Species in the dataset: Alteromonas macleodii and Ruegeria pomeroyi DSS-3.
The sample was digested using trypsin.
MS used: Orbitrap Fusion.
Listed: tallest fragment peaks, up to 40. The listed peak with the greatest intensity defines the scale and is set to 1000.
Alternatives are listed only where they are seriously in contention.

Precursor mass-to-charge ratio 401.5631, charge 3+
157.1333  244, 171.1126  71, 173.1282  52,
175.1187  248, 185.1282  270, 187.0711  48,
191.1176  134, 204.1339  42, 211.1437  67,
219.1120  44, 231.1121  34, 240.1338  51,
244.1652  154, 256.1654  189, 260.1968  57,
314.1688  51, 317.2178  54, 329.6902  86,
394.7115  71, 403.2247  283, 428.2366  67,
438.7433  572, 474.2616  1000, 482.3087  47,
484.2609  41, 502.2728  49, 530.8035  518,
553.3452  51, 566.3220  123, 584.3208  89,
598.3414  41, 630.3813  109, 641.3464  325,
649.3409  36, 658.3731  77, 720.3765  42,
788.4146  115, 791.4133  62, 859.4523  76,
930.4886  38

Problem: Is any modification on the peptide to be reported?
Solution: No reportable modification.

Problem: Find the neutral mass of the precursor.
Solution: 1201.667 Da, obtained as 3 × (m/z − 1.00728).

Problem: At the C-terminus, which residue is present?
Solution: The residue is arginine (R).

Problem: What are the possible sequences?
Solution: AALAAFGGVNRR
Match probability: 0.99

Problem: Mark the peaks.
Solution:
| m/z | ion |
|---|---|
| 474.26 | y9++ |
| 438.74 | y8++ |
| 530.80 | y10++ |
| 403.22 | y7++ |
| 185.13 | int(AL) |
| 175.12 | y1 |
| 157.13 | int(AL-CO) |
| 256.17 | b3 |
| 191.12 | int(AF-CO) |
| 566.32 | y11++ |
| 788.41 | y7-NH3 |
| 584.32 | b7-H2O |
| 329.69 | y6++ |
| 658.37 | y6 |
| 859.45 | y8-NH3 |
| 394.71 | y7-NH3++ |
| 428.24 | y3-NH3 |
| 219.11 | int(AF) |
| 930.49 | y9-NH3 |

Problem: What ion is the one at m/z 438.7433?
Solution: m/z 438.7433 = y8++; the last 8 residues (AFGGVNRR), charge 2+.

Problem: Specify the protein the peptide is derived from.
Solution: UDP-N-acetylmuramate--L-alanine ligase (murC, Q5LU62, Ruegeria pomeroyi), residues 310 to 321.

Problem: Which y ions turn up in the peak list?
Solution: y1, y6, y7, y8, y9, y10 and y11.

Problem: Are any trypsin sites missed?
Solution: 1 in total, after R11.